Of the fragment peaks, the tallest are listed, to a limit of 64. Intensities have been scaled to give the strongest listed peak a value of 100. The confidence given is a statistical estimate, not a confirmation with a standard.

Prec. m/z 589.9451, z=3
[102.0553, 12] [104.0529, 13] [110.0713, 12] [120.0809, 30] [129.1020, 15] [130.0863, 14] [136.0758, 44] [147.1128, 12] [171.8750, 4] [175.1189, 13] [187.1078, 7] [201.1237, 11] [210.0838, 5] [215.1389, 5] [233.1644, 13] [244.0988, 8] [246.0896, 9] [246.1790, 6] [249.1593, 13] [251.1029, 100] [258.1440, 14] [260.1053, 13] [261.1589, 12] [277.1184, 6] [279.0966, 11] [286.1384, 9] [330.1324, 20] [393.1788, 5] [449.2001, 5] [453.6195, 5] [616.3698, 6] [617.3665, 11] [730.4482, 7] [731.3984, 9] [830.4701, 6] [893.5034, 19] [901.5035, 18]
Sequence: DYDDVMQAVDEAIKR - probable, 90%
Mods: none | Molecular formula: C74H118N20O28S | Theoretical neutral mass: 1766.8145 Da | Precursor mass error: -0.6 ppm | Bond coverage: 6 of 14 | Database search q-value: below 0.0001 | Protein match: Uncharacterized peptidase YuxL (yuxL, P39839) | Position in protein: 489-503 | Taxon: Bacillus subtilis | Measured neutral mass: 1766.813 Da | Residues the ladder does not order: D1-Y2, D3-Q7, E11-K14
Assignments: 175.1189 [y1], 616.3698 [y5], 731.3984 [y6], 830.4701 [y7], 901.5035 [y8], 279.0966 [b2], 251.1029 [a2], 260.1053 [internal MQ], 286.1384 [internal AVD], 102.0553 [Imm-E], 104.0529 [Imm-M], 136.0758 [Imm-Y]

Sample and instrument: The sample is from Bacillus subtilis subsp. subtilis str. 168. Sample details: strain: 168. Enzymatic digestion was performed using trypsin. The mass spectrometer was Q Exactive.